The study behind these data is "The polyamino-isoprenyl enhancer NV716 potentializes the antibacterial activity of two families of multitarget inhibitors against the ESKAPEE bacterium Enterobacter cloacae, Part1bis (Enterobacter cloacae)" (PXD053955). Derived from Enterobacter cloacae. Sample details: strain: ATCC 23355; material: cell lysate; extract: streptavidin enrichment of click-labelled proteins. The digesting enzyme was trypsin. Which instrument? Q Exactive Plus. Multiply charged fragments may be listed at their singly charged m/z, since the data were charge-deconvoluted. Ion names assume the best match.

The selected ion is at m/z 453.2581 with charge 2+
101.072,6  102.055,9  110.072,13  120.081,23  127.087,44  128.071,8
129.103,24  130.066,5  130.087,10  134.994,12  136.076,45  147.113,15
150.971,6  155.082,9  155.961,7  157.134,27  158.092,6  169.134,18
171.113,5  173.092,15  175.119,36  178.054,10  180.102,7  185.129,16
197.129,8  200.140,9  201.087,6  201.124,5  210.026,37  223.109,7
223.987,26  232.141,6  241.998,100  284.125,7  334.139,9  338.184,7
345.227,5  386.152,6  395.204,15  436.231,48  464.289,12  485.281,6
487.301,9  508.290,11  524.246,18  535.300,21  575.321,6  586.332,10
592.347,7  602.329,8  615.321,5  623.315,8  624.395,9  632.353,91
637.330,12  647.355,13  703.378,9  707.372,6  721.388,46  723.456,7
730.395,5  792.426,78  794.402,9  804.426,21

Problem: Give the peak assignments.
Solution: 147.113 [y1], 464.289 [y4], 592.347 [y5], 721.388 [y6], 792.426 [y7], 185.129 [b2], 129.103 [y1-H2O], 130.087 [y1-NH3], 575.321 [y5-NH3], 703.378 [y6-H2O], 157.134 [a2], 101.072 [Imm-Q], 102.055 [Imm-E], 120.081 [Imm-F]

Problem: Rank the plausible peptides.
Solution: IAEQFGLK
Match probability: 99%

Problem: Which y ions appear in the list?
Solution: y1, y4, y5, y6 and y7.

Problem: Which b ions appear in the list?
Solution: b2.